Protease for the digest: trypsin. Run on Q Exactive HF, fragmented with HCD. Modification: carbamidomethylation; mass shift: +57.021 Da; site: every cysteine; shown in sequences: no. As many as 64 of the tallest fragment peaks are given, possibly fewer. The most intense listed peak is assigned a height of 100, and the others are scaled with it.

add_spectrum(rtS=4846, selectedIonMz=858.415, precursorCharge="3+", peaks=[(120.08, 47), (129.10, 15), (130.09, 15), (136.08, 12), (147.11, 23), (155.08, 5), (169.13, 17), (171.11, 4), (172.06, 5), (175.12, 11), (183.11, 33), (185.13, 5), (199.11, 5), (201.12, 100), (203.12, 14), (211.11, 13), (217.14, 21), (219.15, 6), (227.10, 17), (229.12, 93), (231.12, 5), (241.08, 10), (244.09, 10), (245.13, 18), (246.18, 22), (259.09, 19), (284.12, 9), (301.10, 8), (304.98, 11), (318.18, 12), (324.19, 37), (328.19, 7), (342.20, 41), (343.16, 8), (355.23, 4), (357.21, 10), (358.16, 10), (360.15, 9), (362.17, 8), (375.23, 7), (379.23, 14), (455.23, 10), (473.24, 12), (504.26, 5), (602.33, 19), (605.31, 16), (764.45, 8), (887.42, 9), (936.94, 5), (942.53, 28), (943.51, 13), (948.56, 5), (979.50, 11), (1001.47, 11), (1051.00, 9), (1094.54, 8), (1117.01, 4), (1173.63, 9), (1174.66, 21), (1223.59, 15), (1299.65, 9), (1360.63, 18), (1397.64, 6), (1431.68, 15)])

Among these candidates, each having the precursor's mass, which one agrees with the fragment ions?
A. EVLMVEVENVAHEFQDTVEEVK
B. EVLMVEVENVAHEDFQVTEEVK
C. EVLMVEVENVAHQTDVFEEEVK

B, namely EVLMVEVENVAHEDFQVTEEVK. For the b and y ions, the match counts are 15 for A, 17 for B and 14 for C.

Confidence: 0.99
Ion assignments: 120.08 -> imm F, 129.10 -> y1-H2O, 130.09 -> y1-NH3, 147.11 -> y1, 171.11 -> int. VA, 201.12 -> a2, 203.12 -> int. MV-CO, 211.11 -> b2-H2O, 217.14 -> int. LM-CO, 229.12 -> b2, 231.12 -> int. MV, 241.08 -> int. EE-H2O, 244.09 -> int. EN, 245.13 -> int. LM, 246.18 -> y2, 259.09 -> int. EE, 324.19 -> b3-H2O, 328.19 -> int. VEV, 342.20 -> b3, 343.16 -> int. VEN, 357.21 -> y3-H2O, 358.16 -> int. EVE, 375.23 -> y3, 455.23 -> b4-H2O, 473.24 -> b4, 504.26 -> y4, 605.31 -> y5, 887.42 -> y15²⁺, 936.94 -> y16²⁺, 979.50 -> y8, 1001.47 -> y17²⁺, 1051.00 -> y18²⁺, 1094.54 -> y9, 1223.59 -> y10, 1360.63 -> y11, 1431.68 -> y12